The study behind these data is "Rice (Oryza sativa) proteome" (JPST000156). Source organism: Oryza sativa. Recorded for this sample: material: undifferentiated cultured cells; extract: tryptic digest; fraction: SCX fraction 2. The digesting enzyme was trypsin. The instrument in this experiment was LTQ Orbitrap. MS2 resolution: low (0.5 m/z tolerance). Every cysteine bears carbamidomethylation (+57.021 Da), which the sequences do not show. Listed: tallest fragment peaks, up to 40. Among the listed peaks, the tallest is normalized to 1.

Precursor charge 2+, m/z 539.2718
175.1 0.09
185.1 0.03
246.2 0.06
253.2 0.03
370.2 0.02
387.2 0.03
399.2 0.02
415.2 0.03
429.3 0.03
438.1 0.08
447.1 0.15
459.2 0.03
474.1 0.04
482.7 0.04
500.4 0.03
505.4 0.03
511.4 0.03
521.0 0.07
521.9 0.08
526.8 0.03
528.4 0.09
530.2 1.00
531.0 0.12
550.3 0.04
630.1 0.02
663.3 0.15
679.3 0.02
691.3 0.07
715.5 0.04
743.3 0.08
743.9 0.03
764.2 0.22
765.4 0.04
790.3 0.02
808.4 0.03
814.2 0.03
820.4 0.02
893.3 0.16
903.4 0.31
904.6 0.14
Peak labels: [(175.1, "y1"), (246.2, "y2"), (459.2, "y4"), (663.3, "y6"), (764.2, "y7"), (893.3, "y8"), (447.1, "y8 2+"), (482.7, "y9 2+"), (185.1, "b2"), (415.2, "b4"), (903.4, "b9"), (438.1, "y8-H2O 2+"), (814.2, "b8-H2O"), (387.2, "a4"), (530.2, "precursor-H2O 2+"), (765.4, "y7 iso1"), (904.6, "b9 iso1")]
Ranking:
  LAETGM(ox)NVAR | good
PTMs: oxidation on M6
Monoisotopic mass: 1076.5284 Da
Share of listed intensity explained: 72%
Cleavages seen: 7 of 9
Precursor neutral mass: 1076.529 Da